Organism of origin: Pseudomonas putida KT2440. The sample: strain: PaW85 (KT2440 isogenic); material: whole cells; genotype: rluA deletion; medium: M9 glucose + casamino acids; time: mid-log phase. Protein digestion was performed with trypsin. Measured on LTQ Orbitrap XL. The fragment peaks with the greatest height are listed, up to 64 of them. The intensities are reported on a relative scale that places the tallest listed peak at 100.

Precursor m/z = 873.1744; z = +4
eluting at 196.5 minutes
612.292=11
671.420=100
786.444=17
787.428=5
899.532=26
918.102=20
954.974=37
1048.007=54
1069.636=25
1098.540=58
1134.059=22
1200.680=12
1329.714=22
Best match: VKQGSGNFGYNAATGEYGDMIEMGILDPAKVTR
Confidence: 0.90
Formula: C151H237N41O50S2; Precursor error: -0.6 ppm; Bond coverage: 11 of 32; Source protein: Chaperonin GroEL (groEL, Q88N55); Residues: 469-501; Organism: Pseudomonas putida; Neutral mass: 3488.668 Da; Order not shown by the fragments: V1-A12, G15-E16, Y17-D19, M20-I21, G24-I25, P28-R33
Peak labels: 612.292 is b12(2+), 671.420 is y6, 786.444 is y7, 787.428 is y14(2+), 899.532 is y8, 954.974 is y17(2+), 1048.007 is y19(2+), 1069.636 is y10, 1098.540 is y20(2+), 1134.059 is y21(2+), 1200.680 is y11, 1329.714 is y12